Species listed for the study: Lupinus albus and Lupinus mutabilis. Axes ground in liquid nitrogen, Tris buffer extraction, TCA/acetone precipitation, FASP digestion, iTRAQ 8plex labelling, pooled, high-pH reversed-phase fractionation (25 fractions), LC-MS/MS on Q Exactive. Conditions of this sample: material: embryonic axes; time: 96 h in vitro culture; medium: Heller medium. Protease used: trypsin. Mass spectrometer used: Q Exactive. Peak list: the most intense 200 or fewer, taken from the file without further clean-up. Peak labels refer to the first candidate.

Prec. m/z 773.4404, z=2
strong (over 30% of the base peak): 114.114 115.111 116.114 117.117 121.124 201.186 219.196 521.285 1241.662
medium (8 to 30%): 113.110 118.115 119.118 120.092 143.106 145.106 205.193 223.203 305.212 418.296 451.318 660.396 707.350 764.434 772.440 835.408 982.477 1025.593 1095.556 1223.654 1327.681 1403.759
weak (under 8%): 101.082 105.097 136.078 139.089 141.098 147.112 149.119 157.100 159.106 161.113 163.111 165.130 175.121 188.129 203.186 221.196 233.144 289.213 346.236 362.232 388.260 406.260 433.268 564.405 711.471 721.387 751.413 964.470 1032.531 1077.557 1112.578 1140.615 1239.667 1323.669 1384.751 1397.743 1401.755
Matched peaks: y1 +K(itraq8) (451.318), y2 +L (564.405), y3 +F (711.471), y6 +GEQ (1025.593), y7 +D (1140.615), b1 +(itraq8)-T (406.260), b2 +D (521.285), b4 +GE (707.350), b5 +Q (835.408), b6 +F (982.477), b7 +L (1095.556), b6-H2O (964.470), b7-H2O (1077.557), prec-H2O++ (764.434), tag ion (305.212), tag reporter (113.110), tag reporter (114.114), tag reporter (115.111), tag reporter (116.114), tag reporter (117.117), tag reporter (118.115), tag reporter (119.118)
Best candidate: (itraq8)-TDGEQFLK(itraq8)
ID confidence: confident
Monoisotopic mass: 1544.8660 Da; Error: +0.2 ppm; Share of listed intensity explained: 50%; Cleavages seen: 6 of 7; Neutral mass: 1544.866 Da; Order not shown by the fragments: G3-E4